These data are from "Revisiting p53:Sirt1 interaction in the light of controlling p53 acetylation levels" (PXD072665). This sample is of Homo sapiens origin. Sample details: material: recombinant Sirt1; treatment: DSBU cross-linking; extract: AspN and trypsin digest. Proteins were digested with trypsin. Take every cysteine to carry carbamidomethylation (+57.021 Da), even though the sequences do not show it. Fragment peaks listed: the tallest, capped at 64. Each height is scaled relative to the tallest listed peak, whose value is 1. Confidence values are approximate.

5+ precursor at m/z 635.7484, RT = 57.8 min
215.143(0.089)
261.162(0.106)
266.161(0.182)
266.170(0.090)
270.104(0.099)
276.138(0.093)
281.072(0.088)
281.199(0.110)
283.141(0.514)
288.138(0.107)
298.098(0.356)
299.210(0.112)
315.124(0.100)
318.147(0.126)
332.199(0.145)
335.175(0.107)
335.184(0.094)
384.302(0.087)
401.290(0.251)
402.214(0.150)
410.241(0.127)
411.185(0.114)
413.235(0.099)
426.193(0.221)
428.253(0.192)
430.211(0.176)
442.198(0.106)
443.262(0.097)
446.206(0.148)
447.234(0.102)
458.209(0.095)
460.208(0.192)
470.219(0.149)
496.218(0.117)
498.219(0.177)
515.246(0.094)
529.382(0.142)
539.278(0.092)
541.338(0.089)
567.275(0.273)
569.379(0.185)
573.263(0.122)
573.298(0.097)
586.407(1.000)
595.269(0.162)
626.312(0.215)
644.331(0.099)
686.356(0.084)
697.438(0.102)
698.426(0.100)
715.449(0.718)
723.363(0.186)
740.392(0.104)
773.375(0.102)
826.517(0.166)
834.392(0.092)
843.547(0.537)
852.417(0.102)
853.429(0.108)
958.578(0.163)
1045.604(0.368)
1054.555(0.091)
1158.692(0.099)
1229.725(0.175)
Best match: EIYPGQFQPSLCHKFIALSDKEGKLLR - 90%
Backbone bonds with an ion: 9 of 26; Neutral mass: 3173.706 Da; Order not fixed by the main ion series: E1-I16, L25-R27
Peaks accounted for: a2 (215.143), internal PGQ (283.141), internal GKL (299.210), internal YPG (318.147), internal FIA (332.199), y3 (401.290), internal LCH (411.185), internal CHK (426.193), internal EGKL (428.253), internal PGQF (430.211), internal KEGK (443.262), internal YPGQ (446.206), internal PSLC (458.209), internal SDKE (460.208), internal SLCH (498.219), y4 (529.382), internal LCHK (539.278), y5-NH3 (569.379), internal CHKF (573.263), y5 (586.407), internal PSLCH (595.269), y6-H2O (697.438), y6-NH3 (698.426), y6 (715.449), internal PSLCHK (723.363), y7-NH3 (826.517), y7 (843.547), y8 (958.578), y9 (1045.604), y10 (1158.692), y11 (1229.725)